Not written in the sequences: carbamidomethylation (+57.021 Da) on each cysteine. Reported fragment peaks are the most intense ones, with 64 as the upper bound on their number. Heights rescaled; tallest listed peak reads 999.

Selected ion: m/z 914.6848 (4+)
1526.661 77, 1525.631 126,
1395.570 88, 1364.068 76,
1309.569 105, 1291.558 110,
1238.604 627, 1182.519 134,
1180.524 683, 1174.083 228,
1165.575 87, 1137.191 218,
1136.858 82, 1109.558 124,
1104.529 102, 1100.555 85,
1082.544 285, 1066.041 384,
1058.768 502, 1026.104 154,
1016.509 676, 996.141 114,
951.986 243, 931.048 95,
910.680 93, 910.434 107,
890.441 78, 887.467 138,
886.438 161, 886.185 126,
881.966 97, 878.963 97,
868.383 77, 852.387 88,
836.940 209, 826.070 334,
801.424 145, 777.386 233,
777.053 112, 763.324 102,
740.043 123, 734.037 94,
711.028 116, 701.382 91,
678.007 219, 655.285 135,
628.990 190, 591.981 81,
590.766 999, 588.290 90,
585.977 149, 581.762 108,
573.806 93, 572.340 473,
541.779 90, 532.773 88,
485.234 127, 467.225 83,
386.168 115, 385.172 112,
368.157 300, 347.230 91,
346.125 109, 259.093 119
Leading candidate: KKESSTEEVKPSASIATEEVSEEPNTS[+79.9663]EPQVTK
Match confidence: 0.85
Other possibilities: none of these (0.15)
Modifications: phosphorylation on S27; Chemical formula: C149H248N39O65P; Precursor mass error: +1.7 ppm; Intensity explained: 69%; Backbone bonds with an ion: 15 of 32; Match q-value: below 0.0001; Neutral mass: 3654.710 Da; Order not fixed by the main ion series: K1-K10, P11-I15, P24-T26, P29-Q30, T32-K33
Peaks accounted for: 347.230: y3+ | 572.340: y5+ | 701.382: y6+ | 868.383: y7+ | 1180.524: y10+ | 590.766: y10++ | 1309.569: y11+ | 655.285: y11++ | 1525.631: y13+ | 763.324: y13++ | 573.806: b10++ | 801.424: b15++ | 836.940: b16++ | 887.467: b17++ | 591.981: b17+++ | 951.986: b18++ | 1016.509: b19++ | 678.007: b19+++ | 1066.041: b20++ | 711.028: b20+++ | 1109.558: b21++ | 740.043: b21+++ | 1174.083: b22++ | 1238.604: b23++ | 826.070: b23+++ | 1136.858: b31+++ | 1082.544: y10-H3PO4+ | 541.779: y10-H3PO4++ | 581.762: y10-H2O++ | 1291.558: y11-H2O+ | 1100.555: b21-H2O++ | 1165.575: b22-NH3++ | 910.434: p-NH3++++ | 259.093: internal EE | 346.125: internal SEE | 910.680: p-NH3++++ M+1 | 1137.191: b31+++ M+1

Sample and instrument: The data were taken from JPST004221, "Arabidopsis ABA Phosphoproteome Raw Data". Organism(s): Arabidopsis thaliana. Experimental condition: strain: Col-0; genotype: wild type; material: shoot; treatment: abscisic acid (ABA); dose: 50 µM; time: 90 min; extract: phosphopeptide enrichment (HAMMOC). Protein cleavage by trypsin. Acquisition: HCD on Q Exactive.